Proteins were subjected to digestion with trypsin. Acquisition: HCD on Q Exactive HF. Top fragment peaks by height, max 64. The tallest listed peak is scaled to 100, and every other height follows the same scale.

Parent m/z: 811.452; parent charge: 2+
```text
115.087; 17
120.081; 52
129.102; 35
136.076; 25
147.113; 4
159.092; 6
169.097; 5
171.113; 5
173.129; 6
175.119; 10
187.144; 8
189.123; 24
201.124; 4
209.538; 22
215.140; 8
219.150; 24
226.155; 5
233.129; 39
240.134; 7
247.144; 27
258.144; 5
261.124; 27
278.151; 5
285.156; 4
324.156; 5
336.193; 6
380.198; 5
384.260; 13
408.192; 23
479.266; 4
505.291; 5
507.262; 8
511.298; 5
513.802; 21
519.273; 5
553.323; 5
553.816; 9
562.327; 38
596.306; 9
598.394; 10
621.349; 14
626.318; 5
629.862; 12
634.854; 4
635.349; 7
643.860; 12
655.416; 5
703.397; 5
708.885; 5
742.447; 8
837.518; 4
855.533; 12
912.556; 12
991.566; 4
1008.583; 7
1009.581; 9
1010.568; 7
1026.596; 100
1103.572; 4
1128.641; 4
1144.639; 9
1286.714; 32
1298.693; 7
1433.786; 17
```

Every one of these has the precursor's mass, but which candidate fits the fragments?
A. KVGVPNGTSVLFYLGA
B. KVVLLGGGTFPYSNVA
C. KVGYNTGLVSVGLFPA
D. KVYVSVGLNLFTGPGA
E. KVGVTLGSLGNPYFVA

Option: E; peptide: KVGVTLGSLGNPYFVA. Matched b and y ions stand at 1 for A, 2 for B, 0 for C, 0 for D and 15 for E.

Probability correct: 99%
Fragment ions:
ion	m/z
imm(F)	120.081
imm(Y)	136.076
y2-18	171.113
int(VT-28)	173.129
int(TL-28)	187.144
y2	189.123
int(VT)	201.124
int(TL)	215.140
int(FV-28)	219.150
int(PY-28)	233.129
int(GVT-18)	240.134
int(FV)	247.144
int(GVT)	258.144
int(PY)	261.124
int(LGN)	285.156
y3	336.193
b4	384.260
int(PYF)	408.192
b11-17^2	505.291
int(PYFV)	507.262
b11^2	513.802
b12-18^2	553.323
b12-17^2	553.816
b12^2	562.327
y5	596.306
b6	598.394
b13-18^2	634.854
b13-17^2	635.349
b13^2	643.860
b7	655.416
b14-17^2	708.885
b8	742.447
b9-18	837.518
b9	855.533
b10	912.556
b11-18	1008.583
b11	1026.596
b13	1286.714
b14	1433.786